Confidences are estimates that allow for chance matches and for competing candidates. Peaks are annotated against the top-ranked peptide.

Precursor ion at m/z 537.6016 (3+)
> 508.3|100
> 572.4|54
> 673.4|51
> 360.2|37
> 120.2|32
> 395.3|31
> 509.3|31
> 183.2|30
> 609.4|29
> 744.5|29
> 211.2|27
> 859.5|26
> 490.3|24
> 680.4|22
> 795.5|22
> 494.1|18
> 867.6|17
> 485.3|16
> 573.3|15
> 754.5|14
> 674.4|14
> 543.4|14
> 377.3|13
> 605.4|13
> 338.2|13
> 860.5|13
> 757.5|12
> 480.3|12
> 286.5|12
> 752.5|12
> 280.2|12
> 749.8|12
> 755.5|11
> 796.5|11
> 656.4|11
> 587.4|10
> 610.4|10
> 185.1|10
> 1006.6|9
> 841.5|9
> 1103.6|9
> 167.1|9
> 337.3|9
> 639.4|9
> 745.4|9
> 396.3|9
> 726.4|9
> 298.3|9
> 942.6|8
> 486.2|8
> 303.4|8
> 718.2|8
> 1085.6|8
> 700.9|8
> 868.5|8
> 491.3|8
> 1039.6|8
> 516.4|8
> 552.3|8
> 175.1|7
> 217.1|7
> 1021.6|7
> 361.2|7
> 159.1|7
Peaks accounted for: 175.1 [y1], 338.2 [y2], 485.3 [y3], 572.4 [y4], 673.4 [y5], 337.3 [y5 2+], 744.5 [y6], 859.5 [y7], 1006.6 [y8], 1103.6 [y9], 552.3 [y9 2+], 700.9 [y12 2+], 211.2 [b2], 395.3 [b4], 508.3 [b5], 605.4 [b6], 752.5 [b7], 867.6 [b8], 1039.6 [b10], 656.4 [y5-NH3], 726.4 [y6-H2O], 841.5 [y7-H2O], 1085.6 [y9-H2O], 543.4 [y9-H2O 2+], 490.3 [b5-H2O], 587.4 [b6-H2O], 1021.6 [b10-H2O], 183.2 [a2], 280.2 [a3], 120.2 [immonium F], 396.3 [b4 13C], 491.3 [b5-H2O 13C], 509.3 [b5 13C], 573.3 [y4 13C], 674.4 [y5 13C], 745.4 [y6 13C], 860.5 [y7 13C], 868.5 [b8 13C]
Proposed peptide: LPPSLPFDATSM(+15.99)YR
Probability: 98%
Elemental formula: C73H111N17O22S
Theoretical neutral mass: 1609.7810 Da
Precursor error: +1.2 ppm
Backbone bonds with an ion: 11 of 13
From protein: Microtubule associated protein SPM1 (SPM1, S8F1Y1)
Precursor neutral mass: 1609.783 Da

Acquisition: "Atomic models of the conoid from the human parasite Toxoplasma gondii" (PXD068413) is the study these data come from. Taxonomy: Toxoplasma gondii. Digestion of the proteins employed trypsin. Acquired on Orbitrap Eclipse. Fragment m/z values are accurate only to about 0.5.